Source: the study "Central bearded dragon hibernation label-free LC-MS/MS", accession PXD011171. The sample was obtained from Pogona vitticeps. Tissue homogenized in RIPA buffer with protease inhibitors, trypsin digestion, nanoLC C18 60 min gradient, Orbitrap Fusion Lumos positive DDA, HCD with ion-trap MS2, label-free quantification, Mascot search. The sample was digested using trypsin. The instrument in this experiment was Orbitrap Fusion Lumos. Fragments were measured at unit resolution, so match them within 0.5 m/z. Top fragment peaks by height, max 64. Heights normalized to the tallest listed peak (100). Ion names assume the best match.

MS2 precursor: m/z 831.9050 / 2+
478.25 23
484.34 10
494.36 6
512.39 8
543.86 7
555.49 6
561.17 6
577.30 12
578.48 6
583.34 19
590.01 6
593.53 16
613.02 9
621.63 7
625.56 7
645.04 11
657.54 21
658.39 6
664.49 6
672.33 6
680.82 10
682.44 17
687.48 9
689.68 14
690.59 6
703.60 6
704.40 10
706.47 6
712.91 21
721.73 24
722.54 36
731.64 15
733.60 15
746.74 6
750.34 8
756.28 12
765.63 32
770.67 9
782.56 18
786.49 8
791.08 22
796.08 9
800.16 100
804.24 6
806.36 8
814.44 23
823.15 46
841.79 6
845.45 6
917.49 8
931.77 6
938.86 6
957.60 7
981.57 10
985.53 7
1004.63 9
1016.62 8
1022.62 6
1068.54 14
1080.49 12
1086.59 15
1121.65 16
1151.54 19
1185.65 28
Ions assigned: parent-H2O^2+ 823.15 | b14^2+ 765.63 | b11 1185.65 | y4 478.25 | b12^2+ 657.54 | b6 583.34 | y10 1151.54 | y14^2+ 782.56 | b7 682.44 | b11^2+ 593.53 | b10 1086.59 | b10-H2O 1068.54 | y9 1080.49 | y5 577.30 | y11^2+ 645.04 | a5 484.34 | y8 981.57 | b5 512.39 | b9 957.60 | b7-H2O 664.49 | y6 706.47 | b5-H2O 494.36 | y5 M+1 578.48
First choice: VTSSHAVM(+15.99)KEVKESD
Estimated probability: 99%
Precursor error: +1.4 ppm; Intensity explained: 41%; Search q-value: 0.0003; Protein: Neurofilament medium polypeptide (NEFM, A0A6J0SBA8); Measured neutral mass: 1661.795 Da